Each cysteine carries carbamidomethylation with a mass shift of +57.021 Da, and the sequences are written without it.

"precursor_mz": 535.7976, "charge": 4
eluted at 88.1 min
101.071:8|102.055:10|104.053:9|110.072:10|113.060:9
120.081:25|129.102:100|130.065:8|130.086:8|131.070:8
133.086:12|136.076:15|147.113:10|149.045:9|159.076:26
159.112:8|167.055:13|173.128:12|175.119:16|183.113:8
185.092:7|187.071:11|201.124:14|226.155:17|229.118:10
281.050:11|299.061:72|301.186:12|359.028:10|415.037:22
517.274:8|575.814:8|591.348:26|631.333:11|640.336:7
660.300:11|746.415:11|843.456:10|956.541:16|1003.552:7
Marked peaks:
147.113 → y1 +K
301.186 → y3 +GP
843.456 → y8
956.541 → y9 +L
591.348 → y11²⁺ +PK
660.300 → b6
129.102 → y1-H2O
130.086 → y1-NH3
226.155 → y2-H2O
102.055 → imm. E
104.053 → imm. M
Shortlist:
1. IKGDMDISVPKLEGDLKGPK (0.90)
PTMs: none; Elemental formula: C94H162N24O30S; Monoisotopic mass: 2139.1609 Da; Precursor mass error: +0.2 ppm; Matched intensity: 37%; Backbone bonds with an ion: 6 of 19; Measured neutral mass: 2139.161 Da

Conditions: The sample was obtained from Homo sapiens. Proteolysis was carried out with trypsin. MS/MS fragmentation: HCD.